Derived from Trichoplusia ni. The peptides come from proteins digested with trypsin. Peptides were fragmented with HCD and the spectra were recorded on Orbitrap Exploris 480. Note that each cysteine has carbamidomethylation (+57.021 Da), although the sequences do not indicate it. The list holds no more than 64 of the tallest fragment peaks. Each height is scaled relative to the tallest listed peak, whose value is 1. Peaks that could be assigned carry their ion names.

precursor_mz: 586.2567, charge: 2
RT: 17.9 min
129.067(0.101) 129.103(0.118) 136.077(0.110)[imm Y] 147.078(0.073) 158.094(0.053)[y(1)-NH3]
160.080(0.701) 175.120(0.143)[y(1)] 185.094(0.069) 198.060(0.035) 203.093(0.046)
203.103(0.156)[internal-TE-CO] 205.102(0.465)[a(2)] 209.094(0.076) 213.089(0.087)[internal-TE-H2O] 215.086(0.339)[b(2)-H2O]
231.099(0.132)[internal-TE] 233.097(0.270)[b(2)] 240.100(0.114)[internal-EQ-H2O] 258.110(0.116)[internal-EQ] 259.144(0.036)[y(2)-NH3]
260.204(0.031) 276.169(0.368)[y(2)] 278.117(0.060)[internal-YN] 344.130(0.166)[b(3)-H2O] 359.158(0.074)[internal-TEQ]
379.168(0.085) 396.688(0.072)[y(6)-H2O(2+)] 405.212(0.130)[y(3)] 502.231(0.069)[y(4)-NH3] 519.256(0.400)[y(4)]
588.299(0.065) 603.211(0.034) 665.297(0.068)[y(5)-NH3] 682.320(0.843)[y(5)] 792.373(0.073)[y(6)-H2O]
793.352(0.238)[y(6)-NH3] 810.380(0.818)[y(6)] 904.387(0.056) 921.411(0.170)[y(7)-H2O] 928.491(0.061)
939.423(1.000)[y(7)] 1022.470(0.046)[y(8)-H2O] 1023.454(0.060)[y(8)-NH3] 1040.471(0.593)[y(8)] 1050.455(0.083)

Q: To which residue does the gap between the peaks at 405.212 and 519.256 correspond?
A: Delta = 114.044; match: asparagine (N) (residue mass 114.043).

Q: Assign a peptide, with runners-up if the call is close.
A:
1. MTEQYNETR, 0.99

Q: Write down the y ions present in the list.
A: y1, y2, y3, y4, y5, y6, y7 and y8.

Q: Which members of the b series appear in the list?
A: b2.

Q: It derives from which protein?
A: Dynactin subunit 1 (LOC113492373, A0A7E5VBP3), residues 528 to 536.

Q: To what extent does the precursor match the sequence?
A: Calculation gives m/z 586.2560, hence an error of +1.1 ppm.